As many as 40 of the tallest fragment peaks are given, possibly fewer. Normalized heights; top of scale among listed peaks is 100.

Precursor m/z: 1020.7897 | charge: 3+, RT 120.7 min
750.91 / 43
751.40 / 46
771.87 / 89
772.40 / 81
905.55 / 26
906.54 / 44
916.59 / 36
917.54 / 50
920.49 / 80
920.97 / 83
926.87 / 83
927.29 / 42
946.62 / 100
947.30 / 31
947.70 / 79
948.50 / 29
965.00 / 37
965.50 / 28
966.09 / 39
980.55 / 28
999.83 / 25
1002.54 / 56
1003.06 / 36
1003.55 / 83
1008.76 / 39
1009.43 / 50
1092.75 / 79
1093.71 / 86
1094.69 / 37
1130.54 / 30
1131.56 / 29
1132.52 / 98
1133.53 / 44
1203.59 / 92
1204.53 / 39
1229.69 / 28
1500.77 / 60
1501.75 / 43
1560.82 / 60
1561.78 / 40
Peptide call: [iTRAQ8plex]-TYEDGMEVETTPTVAGQFEDADVDH (prob. 90%)
Calculated monoisotopic mass: 3059.3497 Da; Error: -0.8 ppm; Explained intensity: 36%; Source protein: Methylosome subunit pICln (Clns1a, Q04753); Neutral mass: 3059.347 Da; Order not shown by the fragments: T1-E7, E9-T11, P12-V14, G16-H25
Explained peaks:
750.91	y14++
916.59	y17++
920.49	b14-H2O++
965.00	b15++
966.09	y18++
1130.54	b7
1132.52	y10
1133.53	y10 iso1
1203.59	y11
1204.53	y11 iso1
1229.69	b8
1500.77	y14
1501.75	y14 iso1
1560.82	b11
1561.78	b11 iso1

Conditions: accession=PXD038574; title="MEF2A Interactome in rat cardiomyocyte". This one is from Rattus norvegicus. Anti-Flag magnetic bead IP, acidic elution, trypsin digestion, iTRAQ 6-plex labelling, pooled, C18 desalting and high-pH reversed-phase fractionation; nano-LC C18 on Orbitrap Fusion with SPS-MS3 quantification. Experimental condition: strain: Sprague Dawley; material: primary neonatal cardiomyocytes; treatment: anti-Flag immunoprecipitation; medium: DMEM/F12 with 10% fetal bovine serum; mixed conditions: 3 Flag-MEF2A transfected and 3 non-transfected control IPs. Proteins were proteolysed with trypsin. Instrument used: Orbitrap Fusion. Fragmentation used: CID. Expect fragment mass errors of up to 0.5 m/z.